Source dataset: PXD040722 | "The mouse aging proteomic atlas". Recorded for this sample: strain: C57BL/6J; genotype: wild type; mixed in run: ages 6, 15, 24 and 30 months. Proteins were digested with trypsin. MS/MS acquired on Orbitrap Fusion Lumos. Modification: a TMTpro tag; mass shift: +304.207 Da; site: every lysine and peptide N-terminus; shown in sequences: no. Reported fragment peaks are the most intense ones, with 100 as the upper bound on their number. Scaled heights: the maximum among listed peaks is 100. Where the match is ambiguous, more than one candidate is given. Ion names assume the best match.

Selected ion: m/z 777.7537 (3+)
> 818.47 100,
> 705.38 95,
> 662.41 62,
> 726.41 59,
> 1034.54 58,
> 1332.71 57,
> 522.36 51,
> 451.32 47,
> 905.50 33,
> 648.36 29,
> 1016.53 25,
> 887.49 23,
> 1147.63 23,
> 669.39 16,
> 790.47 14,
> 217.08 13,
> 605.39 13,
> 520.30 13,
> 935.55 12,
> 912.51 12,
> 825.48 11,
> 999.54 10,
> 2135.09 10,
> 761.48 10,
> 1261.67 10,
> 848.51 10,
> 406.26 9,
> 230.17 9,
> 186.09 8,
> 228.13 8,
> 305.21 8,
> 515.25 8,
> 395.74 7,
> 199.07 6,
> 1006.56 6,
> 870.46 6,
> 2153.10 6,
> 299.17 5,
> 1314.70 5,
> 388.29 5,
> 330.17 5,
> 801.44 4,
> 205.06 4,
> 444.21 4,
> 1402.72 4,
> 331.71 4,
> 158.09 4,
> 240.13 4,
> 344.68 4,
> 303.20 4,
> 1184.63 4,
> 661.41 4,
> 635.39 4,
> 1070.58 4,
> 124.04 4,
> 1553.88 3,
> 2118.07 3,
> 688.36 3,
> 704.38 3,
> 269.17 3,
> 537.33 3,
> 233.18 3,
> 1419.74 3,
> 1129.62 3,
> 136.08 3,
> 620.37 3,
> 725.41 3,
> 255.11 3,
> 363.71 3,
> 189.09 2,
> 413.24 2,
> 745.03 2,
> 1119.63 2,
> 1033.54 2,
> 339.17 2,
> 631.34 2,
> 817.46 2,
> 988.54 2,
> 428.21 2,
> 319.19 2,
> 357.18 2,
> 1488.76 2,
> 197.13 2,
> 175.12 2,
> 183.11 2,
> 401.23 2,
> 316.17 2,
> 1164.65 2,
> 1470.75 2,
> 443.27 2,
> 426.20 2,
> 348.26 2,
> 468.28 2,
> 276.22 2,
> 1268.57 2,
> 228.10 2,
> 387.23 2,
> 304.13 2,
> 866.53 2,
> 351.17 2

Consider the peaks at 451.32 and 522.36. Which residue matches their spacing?
Observed 71.04, residue mass 71.04, matched to alanine (A).

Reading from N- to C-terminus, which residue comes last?
K = lysine.

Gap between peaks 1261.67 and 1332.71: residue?
The distance between the peaks is 71.04, which fits the residue mass of alanine (A), 71.04.

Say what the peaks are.
y1 +K 451.32; y2 +A 522.36; y3 +M(ox) 669.39; y4 +G 726.41; y4^2 363.71; y5 +V 825.48; y5^2 413.24; y6 +S 912.51; y7 +S 999.54; y8 +A 1070.58; y9 +N 1184.63; b1 +T 406.26; b2 +N 520.30; b3 +Q 648.36; b4 +G 705.38; b5 +I 818.47; b6 +S 905.50; b7 +E 1034.54; b8 +L 1147.63; b9 +N 1261.67; b10 +A 1332.71; b11 +S 1419.74; y3-CH4SO 605.39; y4-CH4SO 662.41; y4-CH4SO^2 331.71; y5-CH4SO 761.48; y6-CH4SO 848.51; y7-CH4SO 935.55; b3-NH3 631.34; b4-NH3 688.36; b5-NH3 801.44; b6-H2O 887.49; b7-H2O 1016.53; b8-H2O 1129.62; b10-H2O 1314.70; b11-NH3 1402.72; b12-H2O 1488.76; a3 620.37; a5 790.47; a8 1119.63; internal QG-CO 158.09; internal QG 186.09; internal SE-CO 189.09; internal SE-H2O 199.07; internal GM(ox) 205.06; internal SE 217.08; internal LN 228.13; internal QGI 299.17; internal VGM(ox) 304.13; internal ISE 330.17; internal ELN-H2O 339.17; internal ELN 357.18; internal ELNA 428.21; internal SELN 444.21; intact tag 305.21

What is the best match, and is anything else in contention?
TNQGISELNASSVGM(ox)AK
Certainty: 0.99